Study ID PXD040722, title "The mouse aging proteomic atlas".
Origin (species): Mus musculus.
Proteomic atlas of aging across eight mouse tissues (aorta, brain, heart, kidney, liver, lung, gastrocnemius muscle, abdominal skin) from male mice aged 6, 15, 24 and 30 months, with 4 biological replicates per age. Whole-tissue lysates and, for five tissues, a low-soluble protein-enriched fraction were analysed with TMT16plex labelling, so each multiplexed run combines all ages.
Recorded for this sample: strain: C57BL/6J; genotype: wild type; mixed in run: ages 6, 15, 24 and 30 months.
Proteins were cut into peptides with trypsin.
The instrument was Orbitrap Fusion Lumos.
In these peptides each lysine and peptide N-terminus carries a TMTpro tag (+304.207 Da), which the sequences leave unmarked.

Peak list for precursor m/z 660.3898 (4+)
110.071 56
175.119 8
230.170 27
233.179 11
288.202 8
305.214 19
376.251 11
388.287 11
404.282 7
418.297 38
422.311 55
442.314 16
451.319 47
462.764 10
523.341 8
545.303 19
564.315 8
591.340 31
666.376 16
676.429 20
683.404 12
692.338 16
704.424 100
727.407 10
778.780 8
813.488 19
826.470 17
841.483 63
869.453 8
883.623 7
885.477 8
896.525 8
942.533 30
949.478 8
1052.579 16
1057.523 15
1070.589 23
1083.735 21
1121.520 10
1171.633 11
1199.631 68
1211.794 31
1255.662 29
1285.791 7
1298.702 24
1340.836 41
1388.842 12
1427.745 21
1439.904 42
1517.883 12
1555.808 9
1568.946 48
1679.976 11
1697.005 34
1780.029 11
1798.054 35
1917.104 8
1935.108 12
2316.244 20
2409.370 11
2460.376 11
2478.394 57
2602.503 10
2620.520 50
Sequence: ATGGLHTQEVEQSLKK
Certainty: 99%
Also possible: n/a
Modifications: only the fixed ones; Molecular formula: C97[13C]21H199N25[15N]6O35; Error: +1.1 ppm; Explained intensity: 63%; Bonds covered: 12 of 15; Protein: Supervillin (Svil, Q8K4L3); Protein positions: 1112-1127; Observed mass: 2637.530 Da; Residues the ladder does not order: T2-G4, S13-L14
Peak labels: 704.424 = b5; 1199.631 = b9; 841.483 = b6; 110.071 = immonium H; 1568.946 = y8; 451.319 = y1; 1439.904 = y7; 1340.836 = y6; 1798.054 = y10; 1697.005 = y9; 1211.794 = y5; 591.340 = b4; 942.533 = b7; 1298.702 = b10; 1070.589 = b8; 1427.745 = b11; 1083.735 = y4; 676.429 = a5; 305.214 = cleaved tag; 813.488 = a6; 1052.579 = b8-H2O; 442.314 = y2^2; 683.404 = y12^3; 1935.108 = y11; 1679.976 = y9-NH3; 1171.633 = a9; 1780.029 = y10-H2O; 376.251 = b1; 462.764 = b7-H2O^2; 1555.808 = b12; 1917.104 = y11-H2O; 869.453 = b14-H2O^2; 883.623 = y2